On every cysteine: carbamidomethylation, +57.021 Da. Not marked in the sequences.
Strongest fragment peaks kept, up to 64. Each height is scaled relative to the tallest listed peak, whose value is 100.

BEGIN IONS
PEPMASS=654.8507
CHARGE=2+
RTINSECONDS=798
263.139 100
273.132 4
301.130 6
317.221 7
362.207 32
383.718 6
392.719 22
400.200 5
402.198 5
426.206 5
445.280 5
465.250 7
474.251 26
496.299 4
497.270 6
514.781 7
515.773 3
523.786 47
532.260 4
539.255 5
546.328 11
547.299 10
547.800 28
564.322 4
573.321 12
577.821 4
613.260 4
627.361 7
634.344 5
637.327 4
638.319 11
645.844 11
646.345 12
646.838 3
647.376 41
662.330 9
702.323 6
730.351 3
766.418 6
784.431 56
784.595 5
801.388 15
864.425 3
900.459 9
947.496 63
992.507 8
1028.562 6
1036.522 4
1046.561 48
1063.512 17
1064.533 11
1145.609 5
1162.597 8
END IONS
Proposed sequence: YVVYHTTQAVK (firm)
Formula: C61H93N15O17; Calculated mass: 1307.6874 Da; Share of listed intensity explained: 78%; Bonds covered: 10 of 10; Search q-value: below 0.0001; Protein: LysM domain protein (MXAN_3001, Q1D813); Protein positions: 225-235; Residues whose order the peaks leave open: none
Assignments: 317.22: y3; 445.28: y4; 546.33: y5; 647.38: y6; 784.43: y7; 392.72: y7(2+); 947.50: y8; 474.25: y8(2+); 1046.56: y9; 523.79: y9(2+); 573.32: y10(2+); 263.14: b2; 362.21: b3; 662.33: b5; 864.43: b7; 1063.51: b9; 532.26: b9(2+); 1162.60: b10; 766.42: y7-18; 383.72: y7-18(2+); 465.25: y8-18(2+); 1028.56: y9-18; 514.78: y9-18(2+); 564.32: y10-18(2+); 645.84: precursor-18(2+); 646.35: precursor-17(2+); 273.13: internal YH-28; 301.13: internal YH; 400.20: internal VYH; 402.20: internal TTQA

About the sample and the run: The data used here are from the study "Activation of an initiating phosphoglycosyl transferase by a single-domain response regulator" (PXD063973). Sample organism: Myxococcus xanthus DK 1622. Conditions of this sample: strain: DK1622 background; material: cells. The proteins underwent trypsin digestion. The mass spectrometer used was Orbitrap Exploris 480, with HCD as the fragmentation method.